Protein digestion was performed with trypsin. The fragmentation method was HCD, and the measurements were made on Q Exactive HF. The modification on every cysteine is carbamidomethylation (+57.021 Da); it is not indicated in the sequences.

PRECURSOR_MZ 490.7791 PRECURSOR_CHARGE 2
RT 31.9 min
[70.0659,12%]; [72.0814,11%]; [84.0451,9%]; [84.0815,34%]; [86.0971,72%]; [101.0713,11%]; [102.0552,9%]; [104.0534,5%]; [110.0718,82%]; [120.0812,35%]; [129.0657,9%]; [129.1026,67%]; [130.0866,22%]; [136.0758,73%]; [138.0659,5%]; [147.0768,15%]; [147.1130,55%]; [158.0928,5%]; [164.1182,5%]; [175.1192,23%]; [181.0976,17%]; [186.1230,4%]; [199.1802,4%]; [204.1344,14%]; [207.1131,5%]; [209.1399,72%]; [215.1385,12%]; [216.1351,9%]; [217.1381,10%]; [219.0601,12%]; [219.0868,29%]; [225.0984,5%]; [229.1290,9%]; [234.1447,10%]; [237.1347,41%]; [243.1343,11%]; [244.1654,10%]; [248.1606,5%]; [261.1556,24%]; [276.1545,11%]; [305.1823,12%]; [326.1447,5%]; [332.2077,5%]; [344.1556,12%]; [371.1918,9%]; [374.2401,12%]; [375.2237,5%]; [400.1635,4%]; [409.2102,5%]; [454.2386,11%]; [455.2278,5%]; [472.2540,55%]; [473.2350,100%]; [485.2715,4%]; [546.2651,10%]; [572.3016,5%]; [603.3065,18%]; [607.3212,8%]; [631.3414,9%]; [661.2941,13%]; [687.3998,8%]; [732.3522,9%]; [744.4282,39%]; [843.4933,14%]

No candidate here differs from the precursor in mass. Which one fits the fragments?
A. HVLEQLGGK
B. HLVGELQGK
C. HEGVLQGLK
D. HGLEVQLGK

Candidate A, HVLEQLGGK. Per candidate, the matched b and y ions number 9 for A, 4 for B, 2 for C and 3 for D.

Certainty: very strong, 99%
Peak assignments: 110.07 -> imm. H, 209.14 -> a2, 86.10 -> imm. L/I, 129.10 -> y1-H2O, 147.11 -> y1, 237.13 -> b2, 744.43 -> y7, 84.08 -> imm. K-NH3, 261.16 -> y3, 130.09 -> y1-NH3, 843.49 -> y8, 204.13 -> y2, 374.24 -> y4, 101.07 -> imm. Q, 72.08 -> imm. V, 84.05 -> imm. E-H2O, 102.06 -> imm. E, 631.34 -> y6, 371.19 -> int. LEQ, 607.32 -> b5, 409.21 -> b8-NH3^2, 332.21 -> b3-H2O, 485.27 -> y5-NH3, 186.12 -> y2-H2O